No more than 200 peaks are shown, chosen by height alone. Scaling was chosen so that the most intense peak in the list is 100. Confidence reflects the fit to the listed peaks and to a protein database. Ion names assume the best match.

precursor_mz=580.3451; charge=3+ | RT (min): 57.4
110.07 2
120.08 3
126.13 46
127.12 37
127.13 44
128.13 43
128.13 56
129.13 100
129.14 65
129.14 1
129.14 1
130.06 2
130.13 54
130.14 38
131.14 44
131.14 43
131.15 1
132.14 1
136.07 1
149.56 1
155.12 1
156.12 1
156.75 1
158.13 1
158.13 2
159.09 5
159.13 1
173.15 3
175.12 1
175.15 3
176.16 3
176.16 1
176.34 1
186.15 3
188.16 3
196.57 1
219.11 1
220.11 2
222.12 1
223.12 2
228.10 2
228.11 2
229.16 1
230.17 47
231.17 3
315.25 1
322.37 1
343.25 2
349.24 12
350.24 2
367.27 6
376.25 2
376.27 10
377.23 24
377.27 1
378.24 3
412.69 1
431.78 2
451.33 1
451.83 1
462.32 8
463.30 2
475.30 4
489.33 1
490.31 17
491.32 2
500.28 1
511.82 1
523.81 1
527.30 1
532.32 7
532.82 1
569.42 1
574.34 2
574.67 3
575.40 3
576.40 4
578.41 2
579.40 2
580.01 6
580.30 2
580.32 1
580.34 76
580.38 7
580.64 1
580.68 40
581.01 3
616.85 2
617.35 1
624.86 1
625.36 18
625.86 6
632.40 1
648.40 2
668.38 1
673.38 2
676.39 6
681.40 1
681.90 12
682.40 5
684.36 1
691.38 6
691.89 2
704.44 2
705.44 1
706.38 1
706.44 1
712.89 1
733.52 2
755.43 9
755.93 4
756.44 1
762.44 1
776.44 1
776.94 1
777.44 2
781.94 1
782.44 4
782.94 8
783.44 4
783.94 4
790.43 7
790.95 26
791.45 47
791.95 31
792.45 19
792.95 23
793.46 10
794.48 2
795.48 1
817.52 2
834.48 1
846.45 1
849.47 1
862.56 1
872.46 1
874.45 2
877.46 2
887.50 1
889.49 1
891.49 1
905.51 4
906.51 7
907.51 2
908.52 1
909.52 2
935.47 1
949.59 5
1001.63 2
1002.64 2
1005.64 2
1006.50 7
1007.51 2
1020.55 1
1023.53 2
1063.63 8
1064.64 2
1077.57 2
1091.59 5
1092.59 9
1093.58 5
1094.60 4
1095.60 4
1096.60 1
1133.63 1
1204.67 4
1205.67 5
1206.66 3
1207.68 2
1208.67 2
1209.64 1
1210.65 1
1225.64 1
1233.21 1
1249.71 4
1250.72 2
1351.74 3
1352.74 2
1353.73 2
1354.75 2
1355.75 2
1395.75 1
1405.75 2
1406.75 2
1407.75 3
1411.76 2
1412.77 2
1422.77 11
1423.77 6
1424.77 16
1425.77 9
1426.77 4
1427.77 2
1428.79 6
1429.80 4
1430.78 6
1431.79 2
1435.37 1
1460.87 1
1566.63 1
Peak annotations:
- 129.13: tag reporter
- 580.34: precursor^3
- 129.14: tag reporter
- 128.13: tag reporter
- 130.13: tag reporter
- 230.17: cleaved tag
- 126.13: tag reporter
- 127.13: tag reporter
- 131.14: tag reporter
- 131.14: tag reporter
- 128.13: tag reporter
- 580.68: precursor^3 isotope
- 130.14: tag reporter
- 127.12: tag reporter
- 377.23: b1
- 625.36: y6^2
- 490.31: b2
- 681.90: y7^2
- 349.24: a1
- 376.27: y1
- 462.32: a2
- 1063.63: y5
- 532.32: y5^2
- 790.43: b4
- 1006.50: b6
- 676.39: b3
- 625.86: y6^2 isotope
- 367.27: y2^2
- 159.09: imm(W)
- 682.40: y7^2 isotope
- 949.59: y4
- 475.30: y4^2
- 1249.71: y6
- 574.67: precursor-NH3^3
- 581.01: precursor^3 2nd isotope
- 231.17: cleaved tag isotope
- 378.24: b1 isotope
- 120.08: imm(F)
- 1064.64: y5 isotope
- 491.32: b2 isotope
- 877.46: b5
- 648.40: a3
- 733.52: y2
- 431.78: y3^2
- 616.85: y6-NH3^2
- 1007.51: b6 isotope
- 574.34: precursor-H2O^3
- 350.24: a1 isotope
- 1250.72: y6 isotope
- 131.15: tag reporter
- 762.44: a4
- 532.82: y5^2 isotope
- 523.81: y5-NH3^2
- 132.14: tag reporter isotope
- 129.14: tag reporter
- 849.47: a5
- 617.35: y6-NH3^2 isotope
- 377.27: y1 isotope
- 862.56: y3
- 129.14: tag reporter
Putative peptide: [TMT6plex]-FIWNSEK[TMT6plex]K[TMT6plex]
How sure: very high
Modified residues: a TMT 6/10/11-plex tag on the N-terminus, a TMT 6/10/11-plex tag on K7 and a TMT 6/10/11-plex tag on K8
Molecular formula: C74[13C]12H134N15[15N]3O19
Precursor error: -14.4 ppm
Organism: Mus musculus

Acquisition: organism=Mus musculus. Sample details: run type: fraction series; material: striatum; mixed conditions: vehicle + L-dopa and sitagliptin + L-dopa; fraction: fraction 05. Proteins were digested with trypsin. Precursors were fragmented using HCD; instrument: Orbitrap Exploris 240.